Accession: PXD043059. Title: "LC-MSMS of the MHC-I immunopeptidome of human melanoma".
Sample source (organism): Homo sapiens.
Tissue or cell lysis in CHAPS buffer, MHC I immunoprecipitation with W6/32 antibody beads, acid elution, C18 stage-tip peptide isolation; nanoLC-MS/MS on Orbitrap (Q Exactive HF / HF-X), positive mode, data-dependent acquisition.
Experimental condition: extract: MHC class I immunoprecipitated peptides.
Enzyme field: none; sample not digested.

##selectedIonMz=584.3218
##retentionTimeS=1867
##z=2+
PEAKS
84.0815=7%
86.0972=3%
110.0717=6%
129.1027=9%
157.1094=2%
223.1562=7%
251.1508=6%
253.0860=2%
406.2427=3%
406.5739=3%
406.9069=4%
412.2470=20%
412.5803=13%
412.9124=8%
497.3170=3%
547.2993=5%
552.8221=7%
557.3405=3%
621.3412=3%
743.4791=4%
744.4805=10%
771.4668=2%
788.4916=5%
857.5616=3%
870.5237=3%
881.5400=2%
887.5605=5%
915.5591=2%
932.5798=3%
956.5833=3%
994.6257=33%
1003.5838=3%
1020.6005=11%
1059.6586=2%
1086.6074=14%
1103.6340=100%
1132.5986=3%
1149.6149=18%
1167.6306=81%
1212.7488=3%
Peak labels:
mz,ion
84.0815,Imm-K-NH3
86.0972,Imm-L/I
253.0860,y2
547.2993,b4
557.3405,y5-CH4SO
621.3412,y5
887.5605,a7
915.5591,b7
1167.6306,prec
Proposed sequence: RFKDRIVSM[Oxidation]
Confidence in the match: 0.90
Mods: oxidation on M9 | Bond coverage: 2 of 8 | Observed mass: 1166.629 Da | Order taken from the database: R1-D4, R5-V7, S8-M9